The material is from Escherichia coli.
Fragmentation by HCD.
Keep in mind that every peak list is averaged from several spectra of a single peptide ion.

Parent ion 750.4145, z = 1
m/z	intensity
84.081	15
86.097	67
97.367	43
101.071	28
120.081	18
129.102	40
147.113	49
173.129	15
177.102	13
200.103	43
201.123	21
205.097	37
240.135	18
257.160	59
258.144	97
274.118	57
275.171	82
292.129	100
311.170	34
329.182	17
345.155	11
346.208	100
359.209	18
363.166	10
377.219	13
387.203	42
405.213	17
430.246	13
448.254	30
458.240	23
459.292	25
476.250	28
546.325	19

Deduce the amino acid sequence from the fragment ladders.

The 1+ precursor at m/z 750.4145 corresponds to a neutral mass of 749.407 Da.

From a start of water plus a proton (19.018), the y ions read from the C-terminal end:
y1 147.113: +128.095 = K
y2 275.171: +128.058 = Q
y3 346.208: +71.037 = A
y4 459.292: +113.084 = L/I
y5 546.325: +87.033 = S
MH+ minus the last y ion: 204.09 = a gap that may be F + G (this step gives no order)

The b series is read from the N-terminus and starts from a proton (1.007):
b2 205.097: +204.090 = a gap that may be F + G (this step gives no order)
b3 292.129: +87.032 = S
b4 405.213: +113.084 = L/I
b5 476.250: +71.037 = A
Whole peptide (MH+, less water) minus the last b ion: 256.15 = a gap that may be K + Q (this step gives no order)

Result: (204.090 Da)SLAQK, incomplete where a mass is shown. Read L as L or I.

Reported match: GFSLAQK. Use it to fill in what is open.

Gap 204.090 -> GF (204.090)
Its calculated mass is 749.407 Da, and the precursor gives 749.407.

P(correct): 0.99
Annotation:
84.081 → imm. K-NH3
86.097 → imm. L/I
101.071 → imm. Q
120.081 → imm. F
129.102 → y1-H2O
147.113 → y1
173.129 → internal SL-CO
177.102 → a2
200.103 → internal AQ
201.123 → internal SL
205.097 → b2
257.160 → y2-H2O
275.171 → y2
292.129 → b3
346.208 → y3
377.219 → a4
387.203 → b4-H2O
405.213 → b4
448.254 → a5
458.240 → b5-H2O
459.292 → y4
476.250 → b5
546.325 → y5